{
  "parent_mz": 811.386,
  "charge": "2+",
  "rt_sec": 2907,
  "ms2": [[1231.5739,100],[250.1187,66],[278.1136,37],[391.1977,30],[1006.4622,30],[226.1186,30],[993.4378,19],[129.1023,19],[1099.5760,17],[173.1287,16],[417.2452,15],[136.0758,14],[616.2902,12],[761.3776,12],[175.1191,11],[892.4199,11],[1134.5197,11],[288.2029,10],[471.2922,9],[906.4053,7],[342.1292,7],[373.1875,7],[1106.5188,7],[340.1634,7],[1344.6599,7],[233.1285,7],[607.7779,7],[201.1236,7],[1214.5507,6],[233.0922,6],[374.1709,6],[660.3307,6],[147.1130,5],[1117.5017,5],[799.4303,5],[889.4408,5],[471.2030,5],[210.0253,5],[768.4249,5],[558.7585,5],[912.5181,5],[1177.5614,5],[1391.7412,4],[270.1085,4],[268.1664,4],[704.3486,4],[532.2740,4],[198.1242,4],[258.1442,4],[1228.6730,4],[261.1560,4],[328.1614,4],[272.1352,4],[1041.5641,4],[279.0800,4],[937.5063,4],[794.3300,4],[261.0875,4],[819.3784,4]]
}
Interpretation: NYLPQNMTQDELR
ID confidence: 99%
Modifications: none
Explained intensity: 68%
Backbone bonds with an ion: 11 of 12
Source protein: ELAV-like protein 1 (ELAVL1, Q15717)
Order taken from the database: N1-Y2
Matched peaks: 136.0758 = imm Y; 175.1191 = y1+; 198.1242 = internal PQ-CO; 226.1186 = internal PQ; 250.1187 = a2+; 261.0875 = b2-NH3+; 278.1136 = b2+; 288.2029 = y2+; 340.1634 = internal PQN; 373.1875 = b3-H2O+; 374.1709 = b3-NH3+; 391.1977 = b3+; 417.2452 = y3+; 471.2030 = internal PQNM; 532.2740 = y4+; 558.7585 = y9-H2O++; 607.7779 = y10-NH3++; 616.2902 = y10++; 660.3307 = y5+; 761.3776 = y6+; 892.4199 = y7+; 1006.4622 = y8+; 1117.5017 = y9-NH3+; 1134.5197 = y9+; 1214.5507 = y10-NH3+; 1231.5739 = y10+; 1344.6599 = y11+

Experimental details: The sample derives from Homo sapiens. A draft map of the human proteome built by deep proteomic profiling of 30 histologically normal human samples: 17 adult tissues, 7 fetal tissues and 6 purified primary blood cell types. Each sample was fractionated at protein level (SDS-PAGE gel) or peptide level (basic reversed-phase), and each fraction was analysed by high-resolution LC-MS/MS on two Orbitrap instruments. Sample conditions: clinical group: histologically normal; time: adult; material: CD4+ T cells; extract: basic reversed-phase peptide fractionation; method: basic reversed-phase fractionation, LTQ Orbitrap Elite; fraction: 15. Fragmentation: HCD.